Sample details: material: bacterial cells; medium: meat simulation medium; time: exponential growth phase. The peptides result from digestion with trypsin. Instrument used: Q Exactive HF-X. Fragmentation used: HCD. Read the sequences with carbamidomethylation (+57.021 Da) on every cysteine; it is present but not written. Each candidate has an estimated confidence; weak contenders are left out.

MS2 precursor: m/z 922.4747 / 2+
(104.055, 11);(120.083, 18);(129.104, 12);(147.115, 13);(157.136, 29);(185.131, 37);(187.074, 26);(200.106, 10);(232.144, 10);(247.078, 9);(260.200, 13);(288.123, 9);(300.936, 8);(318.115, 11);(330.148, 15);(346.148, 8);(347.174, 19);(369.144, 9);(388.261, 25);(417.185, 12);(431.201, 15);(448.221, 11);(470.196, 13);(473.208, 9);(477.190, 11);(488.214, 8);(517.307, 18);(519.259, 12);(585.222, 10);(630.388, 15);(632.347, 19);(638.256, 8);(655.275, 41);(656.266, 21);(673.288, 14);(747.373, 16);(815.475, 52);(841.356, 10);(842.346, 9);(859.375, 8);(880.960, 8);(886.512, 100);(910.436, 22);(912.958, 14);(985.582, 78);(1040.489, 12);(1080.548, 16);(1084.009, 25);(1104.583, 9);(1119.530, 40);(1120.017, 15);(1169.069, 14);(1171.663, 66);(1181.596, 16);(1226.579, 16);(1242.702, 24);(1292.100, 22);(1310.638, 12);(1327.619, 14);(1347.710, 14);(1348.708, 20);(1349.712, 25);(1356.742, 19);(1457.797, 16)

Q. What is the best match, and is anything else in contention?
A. EAGETNAWVAGQIEGALK
Probability: 0.99

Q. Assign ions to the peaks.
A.
886.512 y(9)
985.582 y(10)
1171.663 y(11)
815.475 y(8)
655.275 b(7)-H2O
187.074 int. GE
388.261 y(4)
1242.702 y(12)
656.266 b(7)-NH3
1356.742 y(13)
517.307 y(5)
1457.797 y(14)
630.388 y(6)
673.288 b(7)
147.115 y(1)
260.200 y(2)
470.196 b(5)-H2O
129.104 y(1)-H2O
585.222 b(6)-NH3
841.356 b(8)-H2O
369.144 b(4)-H2O
842.346 b(8)-NH3
288.123 int. GET
859.375 b(8)
Probable second peptide in the scan: IAMDVASSEFYDKETGLYDLASEGR (3+), giving b(2) 185.131, y(2) 232.144, b(4) 431.201, y(4) 448.221, y(5) 519.259, y(6) 632.347, y(7) 747.373, y(8) 910.436, y(10) 1080.548, y(11) 1181.596, y(12) 1310.638